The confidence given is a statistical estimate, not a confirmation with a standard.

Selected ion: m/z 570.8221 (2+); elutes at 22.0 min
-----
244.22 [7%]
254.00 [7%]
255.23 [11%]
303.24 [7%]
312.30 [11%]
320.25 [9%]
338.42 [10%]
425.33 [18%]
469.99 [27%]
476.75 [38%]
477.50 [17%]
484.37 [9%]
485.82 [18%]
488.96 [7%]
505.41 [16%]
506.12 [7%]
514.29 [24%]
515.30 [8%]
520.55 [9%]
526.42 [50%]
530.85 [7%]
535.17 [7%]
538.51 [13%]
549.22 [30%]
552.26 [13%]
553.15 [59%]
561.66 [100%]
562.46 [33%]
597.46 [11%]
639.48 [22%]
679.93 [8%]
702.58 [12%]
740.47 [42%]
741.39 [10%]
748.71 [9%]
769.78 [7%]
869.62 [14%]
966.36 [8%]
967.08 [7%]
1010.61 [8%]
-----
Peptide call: IGTETITLHR (confidence 99%)
Modified residues: none | Precursor error: -0.2 ppm | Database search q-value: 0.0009 | Neutral mass: 1139.630 Da
Matched peaks: 244.22 a3+; 312.30 y2+; 320.25 y5++; 425.33 y3+; 484.37 b5-H2O+; 485.82 y8++; 505.41 y9-H2O++; 514.29 y9++; 526.42 y4+; 561.66 parent-H2O++; 597.46 b6-H2O+; 639.48 y5+; 740.47 y6+; 741.39 y6+ isotope; 869.62 y7+; 1010.61 y9-NH3+

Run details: The digest was prepared with trypsin. Fragmentation method: CID. The fragment scans are low resolution (about ±0.5 m/z).